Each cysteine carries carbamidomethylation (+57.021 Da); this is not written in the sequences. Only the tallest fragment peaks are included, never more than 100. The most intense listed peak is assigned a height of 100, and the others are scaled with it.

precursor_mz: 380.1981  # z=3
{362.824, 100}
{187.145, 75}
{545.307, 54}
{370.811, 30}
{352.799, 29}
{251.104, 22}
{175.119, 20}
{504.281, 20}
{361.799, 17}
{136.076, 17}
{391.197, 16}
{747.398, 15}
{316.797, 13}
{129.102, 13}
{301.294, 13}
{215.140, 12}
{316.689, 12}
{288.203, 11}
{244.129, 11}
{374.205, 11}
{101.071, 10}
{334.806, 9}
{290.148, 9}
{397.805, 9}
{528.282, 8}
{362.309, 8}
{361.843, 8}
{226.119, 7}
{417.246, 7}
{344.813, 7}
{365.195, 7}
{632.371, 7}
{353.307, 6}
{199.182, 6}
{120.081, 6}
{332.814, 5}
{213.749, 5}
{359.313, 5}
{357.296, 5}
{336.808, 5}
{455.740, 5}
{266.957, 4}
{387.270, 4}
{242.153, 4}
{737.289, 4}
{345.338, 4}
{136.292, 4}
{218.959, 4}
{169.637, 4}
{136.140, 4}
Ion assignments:
immonium Y 136.08
y1 175.12
y4-NH3++ 244.13
y2 290.15
y5++ 316.69
y6-H2O++ 365.20
y6++ 374.21
y3 391.20
y7++ 455.74
y4 504.28
y5 632.37
y6 747.40
Possible identities: {"LN[+0.9840]YN[+0.9840]KLTDR": 0.98}
Mods: deamidation on N2 and deamidation on N4
Molecular formula: C49H79N13O18
Precursor mass error: +5.1 ppm
Organism: Homo sapiens

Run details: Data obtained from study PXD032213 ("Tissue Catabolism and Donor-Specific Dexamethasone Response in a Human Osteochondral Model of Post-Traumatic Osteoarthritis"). Taxonomy: Homo sapiens. An ex vivo human osteochondral explant model of post-traumatic osteoarthritis was used to study how injury plus inflammatory cytokines, with or without dexamethasone, affect cartilage and bone catabolism, and to find biomarkers of disease and drug response. Explants from several donors were left untreated, given dexamethasone, injured and exposed to TNF-alpha/IL-6/sIL-6R, or injured plus cytokines plus dexamethasone for 21 days. Pooled culture medium and cartilage tissue were analysed by label-free proteomics. Conditions of this sample: material: articular cartilage; clinical group: normal (Collins grade 0-1); treatment: no treatment; time: 21 days culture; medium: low-glucose phenol red-free DMEM. The protease used was trypsin. Acquisition details: instrument Q Exactive HF-X, fragmentation HCD.